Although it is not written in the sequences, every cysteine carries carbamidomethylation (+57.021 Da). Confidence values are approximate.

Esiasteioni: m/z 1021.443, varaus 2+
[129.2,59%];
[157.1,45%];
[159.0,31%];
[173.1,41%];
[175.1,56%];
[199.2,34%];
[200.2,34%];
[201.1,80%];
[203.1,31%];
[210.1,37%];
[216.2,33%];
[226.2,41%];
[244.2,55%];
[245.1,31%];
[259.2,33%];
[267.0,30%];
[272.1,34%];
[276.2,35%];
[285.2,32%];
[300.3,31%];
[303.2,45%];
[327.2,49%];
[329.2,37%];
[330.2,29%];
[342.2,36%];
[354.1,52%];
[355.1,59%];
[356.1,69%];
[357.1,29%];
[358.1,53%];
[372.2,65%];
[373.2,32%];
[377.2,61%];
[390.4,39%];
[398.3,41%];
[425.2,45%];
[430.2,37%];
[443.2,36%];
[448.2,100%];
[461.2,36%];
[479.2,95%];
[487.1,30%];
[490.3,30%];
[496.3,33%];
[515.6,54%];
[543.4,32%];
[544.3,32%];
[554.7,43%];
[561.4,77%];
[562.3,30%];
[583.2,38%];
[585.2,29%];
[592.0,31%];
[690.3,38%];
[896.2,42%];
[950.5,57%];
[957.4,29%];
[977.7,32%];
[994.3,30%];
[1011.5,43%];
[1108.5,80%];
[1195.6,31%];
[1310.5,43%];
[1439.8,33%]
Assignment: ASSSGAAAEDSSAMEELATEK [secure, 99%]
Modifications: none
Elemental formula: C80H132N22O38S
Calculated monoisotopic mass: 2040.8794 Da
Matched intensity: 25%
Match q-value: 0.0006
Protein's organism: Homo sapiens
Neutral mass: 2040.871 Da
Peak annotations: b2 at 159.0, y2 at 276.2, y3 at 377.2, y4 at 448.2, b6 at 461.2, y5 at 561.4, y5 iso1 at 562.3, b8-18 at 585.2, y6 at 690.3, y8 at 950.5, y10 at 1108.5, y11 at 1195.6, y12 at 1310.5, y13 at 1439.8

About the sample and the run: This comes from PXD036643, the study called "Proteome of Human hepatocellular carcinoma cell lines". The analysed material came from Homo sapiens. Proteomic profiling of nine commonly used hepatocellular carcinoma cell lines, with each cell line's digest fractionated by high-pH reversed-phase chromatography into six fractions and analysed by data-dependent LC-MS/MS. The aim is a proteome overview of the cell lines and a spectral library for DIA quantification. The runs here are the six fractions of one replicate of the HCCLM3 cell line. Recorded for this sample: run type: fraction series; strain: HCCLM3; material: cultured cells; health: hepatocellular carcinoma; medium: DMEM with 10% fetal bovine serum; extract: whole-cell lysate tryptic peptides, high-pH reversed-phase fractionated; fraction: 1. Digested with trypsin. Run on Q Exactive HF, fragmented with HCD. MS2 resolution: low (0.5 m/z tolerance).